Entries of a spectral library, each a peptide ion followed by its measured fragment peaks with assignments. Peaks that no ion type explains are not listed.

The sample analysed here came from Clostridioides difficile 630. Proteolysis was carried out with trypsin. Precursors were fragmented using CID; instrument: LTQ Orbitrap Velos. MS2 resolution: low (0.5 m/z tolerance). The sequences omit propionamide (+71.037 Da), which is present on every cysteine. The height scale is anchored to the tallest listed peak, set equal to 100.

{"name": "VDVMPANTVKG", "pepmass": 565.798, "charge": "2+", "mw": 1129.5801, "ions": [
  {"mass": 928.50, "y": 2, "assignment": "b9 iso1"},
  {"mass": 927.45, "y": 8, "assignment": "b9"},
  {"mass": 917.42, "y": 16, "assignment": "y9 iso1"},
  {"mass": 916.52, "y": 22, "assignment": "y9"},
  {"mass": 910.48, "y": 3, "assignment": "b9-NH3"},
  {"mass": 818.42, "y": 7, "assignment": "y8 iso1"},
  {"mass": 817.45, "y": 27, "assignment": "y8"},
  {"mass": 728.42, "y": 1, "assignment": "b7 iso1"},
  {"mass": 727.44, "y": 3, "assignment": "b7"},
  {"mass": 687.41, "y": 17, "assignment": "y7 iso1"},
  {"mass": 686.44, "y": 100, "assignment": "y7"},
  {"mass": 556.68, "y": 10, "assignment": "precursor-H2O++"},
  {"mass": 458.84, "y": 7, "assignment": "y9++"},
  {"mass": 446.25, "y": 2, "assignment": "b4 iso1"},
  {"mass": 445.22, "y": 20, "assignment": "b4"},
  {"mass": 417.23, "y": 8, "assignment": "a4"},
  {"mass": 404.30, "y": 2, "assignment": "y4"},
  {"mass": 343.81, "y": 4, "assignment": "y7++"},
  {"mass": 314.18, "y": 22, "assignment": "b3"},
  {"mass": 215.08, "y": 7, "assignment": "b2"},
  {"mass": 204.14, "y": 3, "assignment": "y2"}
]}
Confidence in the match: 0.99

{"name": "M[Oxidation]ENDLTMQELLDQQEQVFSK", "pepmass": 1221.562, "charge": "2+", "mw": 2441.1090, "ions": [
  {"mass": 1824.02, "y": 16, "assignment": "y15"},
  {"mass": 1724.03, "y": 18, "assignment": "y14 iso1"},
  {"mass": 1723.01, "y": 18, "assignment": "y14"},
  {"mass": 1593.01, "y": 17, "assignment": "y13 iso1"},
  {"mass": 1591.93, "y": 14, "assignment": "y13"},
  {"mass": 1463.98, "y": 22, "assignment": "y12"},
  {"mass": 1445.99, "y": 8, "assignment": "y12-H2O"},
  {"mass": 1334.72, "y": 45, "assignment": "b11 or y11"},
  {"mass": 1316.78, "y": 10, "assignment": "y11-H2O or b11-H2O"},
  {"mass": 1204.69, "y": 39, "assignment": "y10-NH3 or b10-NH3"},
  {"mass": 1203.76, "y": 13, "assignment": "y10-H2O"},
  {"mass": 1108.59, "y": 100, "assignment": "b9 or y9"},
  {"mass": 1090.55, "y": 14, "assignment": "b9-H2O"},
  {"mass": 994.64, "y": 19, "assignment": "y8 iso1"},
  {"mass": 993.66, "y": 34, "assignment": "y8"},
  {"mass": 979.47, "y": 8, "assignment": "b8"},
  {"mass": 977.57, "y": 7, "assignment": "y8-NH3 iso1"},
  {"mass": 976.63, "y": 18, "assignment": "y8-NH3"},
  {"mass": 975.64, "y": 10, "assignment": "y8-H2O"},
  {"mass": 865.65, "y": 15, "assignment": "y7"},
  {"mass": 851.43, "y": 10, "assignment": "b7"},
  {"mass": 833.48, "y": 7, "assignment": "b7-H2O"},
  {"mass": 737.63, "y": 7, "assignment": "y6"},
  {"mass": 720.44, "y": 10, "assignment": "b6"},
  {"mass": 703.47, "y": 10, "assignment": "b6-NH3"},
  {"mass": 608.45, "y": 13, "assignment": "y5"},
  {"mass": 591.31, "y": 8, "assignment": "a5"},
  {"mass": 381.25, "y": 12, "assignment": "y3"}
]}
Confidence in the match: 0.99

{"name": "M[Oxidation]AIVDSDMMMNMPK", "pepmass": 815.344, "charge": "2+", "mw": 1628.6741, "ions": [
  {"mass": 1412.84, "y": 10, "assignment": "y12 iso1"},
  {"mass": 1411.71, "y": 14, "assignment": "y12"},
  {"mass": 1387.76, "y": 15, "assignment": "b12 iso1"},
  {"mass": 1386.64, "y": 19, "assignment": "b12"},
  {"mass": 1299.63, "y": 55, "assignment": "y11 iso1"},
  {"mass": 1298.64, "y": 100, "assignment": "y11"},
  {"mass": 1280.63, "y": 5, "assignment": "y11-H2O"},
  {"mass": 1256.62, "y": 5, "assignment": "b11 iso1"},
  {"mass": 1255.56, "y": 10, "assignment": "b11"},
  {"mass": 1200.56, "y": 40, "assignment": "y10 iso1"},
  {"mass": 1199.56, "y": 74, "assignment": "y10"},
  {"mass": 1182.34, "y": 5, "assignment": "y10-NH3"},
  {"mass": 1141.57, "y": 6, "assignment": "b10"},
  {"mass": 1085.48, "y": 17, "assignment": "y9 iso1"},
  {"mass": 1084.48, "y": 31, "assignment": "y9"},
  {"mass": 1010.55, "y": 7, "assignment": "b9"},
  {"mass": 998.44, "y": 9, "assignment": "y8 iso1"},
  {"mass": 997.41, "y": 15, "assignment": "y8"},
  {"mass": 883.46, "y": 4, "assignment": "y7 iso1"},
  {"mass": 882.39, "y": 13, "assignment": "y7"},
  {"mass": 879.51, "y": 5, "assignment": "b8"},
  {"mass": 806.29, "y": 19, "assignment": "precursor-H2O++"},
  {"mass": 752.46, "y": 7, "assignment": "y6 iso1"},
  {"mass": 751.42, "y": 16, "assignment": "y6"},
  {"mass": 748.11, "y": 11, "assignment": "b7"},
  {"mass": 633.37, "y": 6, "assignment": "b6"},
  {"mass": 620.33, "y": 17, "assignment": "y5"},
  {"mass": 546.36, "y": 10, "assignment": "b5"},
  {"mass": 489.28, "y": 9, "assignment": "y4"},
  {"mass": 431.23, "y": 16, "assignment": "b4"},
  {"mass": 375.25, "y": 7, "assignment": "y3"},
  {"mass": 332.15, "y": 41, "assignment": "b3"},
  {"mass": 304.23, "y": 5, "assignment": "a3"}
]}
Confidence in the match: 0.99